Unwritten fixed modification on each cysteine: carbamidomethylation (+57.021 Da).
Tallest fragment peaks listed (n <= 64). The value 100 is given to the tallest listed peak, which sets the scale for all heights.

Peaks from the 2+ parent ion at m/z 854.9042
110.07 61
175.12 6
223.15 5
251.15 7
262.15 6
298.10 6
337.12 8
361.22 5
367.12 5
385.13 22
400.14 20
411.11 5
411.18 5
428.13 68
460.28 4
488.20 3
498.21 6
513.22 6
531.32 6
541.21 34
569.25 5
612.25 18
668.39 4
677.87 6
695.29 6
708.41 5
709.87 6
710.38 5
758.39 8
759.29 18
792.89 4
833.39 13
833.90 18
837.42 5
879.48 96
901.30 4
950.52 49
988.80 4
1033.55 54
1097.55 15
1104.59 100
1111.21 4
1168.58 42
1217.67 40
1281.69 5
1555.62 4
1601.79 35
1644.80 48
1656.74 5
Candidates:
1. [+43.0058]-SCHLAM[+15.9949]APNHAVVSR: 80%
2. something unlisted: 20%
Precursor neutral mass: 1707.794 Da
Peak assignments: y1 = 175.12, y2 = 262.15, y3 = 361.22, y4 = 460.28, y5 = 531.32, y6 = 668.39, y8 = 879.48, y9 = 950.52, y10 = 1097.55, y11 = 1168.58, y12 = 1281.69, y13²⁺ = 709.87, b3 = 428.13, b4 = 541.21, b5 = 612.25, b6 = 759.29, y10-CH4SO = 1033.55, y11-CH4SO = 1104.59, y12-CH4SO = 1217.67, y13-CH4SO²⁺ = 677.87, b6-CH4SO = 695.29, a3 = 400.14, a4 = 513.22, internal HL-CO = 223.15, internal HL = 251.15, internal CH = 298.10, internal CHL = 411.18, immonium H = 110.07

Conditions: Organism(s): Homo sapiens. The protease here was trypsin. Measured on Q Exactive. Fragments with a clear isotope pattern were recalculated as singly charged ions.